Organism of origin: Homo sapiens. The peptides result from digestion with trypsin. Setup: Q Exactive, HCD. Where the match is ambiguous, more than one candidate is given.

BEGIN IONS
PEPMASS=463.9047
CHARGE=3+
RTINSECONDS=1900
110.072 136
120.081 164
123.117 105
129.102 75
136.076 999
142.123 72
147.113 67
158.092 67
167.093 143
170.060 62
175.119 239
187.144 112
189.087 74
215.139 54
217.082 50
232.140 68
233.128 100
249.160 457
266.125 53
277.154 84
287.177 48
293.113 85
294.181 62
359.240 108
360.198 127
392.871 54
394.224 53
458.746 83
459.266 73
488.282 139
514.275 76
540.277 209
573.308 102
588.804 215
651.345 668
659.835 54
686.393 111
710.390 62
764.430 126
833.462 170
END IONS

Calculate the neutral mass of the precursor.
Subtract 1.00728 from the m/z and multiply the result by 3: 1388.692 Da.

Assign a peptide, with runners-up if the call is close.
AGYAH(cam)FLNVQGR
ID confidence: 85%

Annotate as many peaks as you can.
imm H (110.072) | imm F (120.081) | imm Y (136.076) | y1-NH3+ (158.092) | y1+ (175.119) | y2+ (232.140) | int. AH(cam) (266.125) | y3+ (360.198) | y4+ (459.266) | y8++ (514.275) | y5+ (573.308) | y11++ (659.835) | y6+ (686.393) | y7+ (833.462)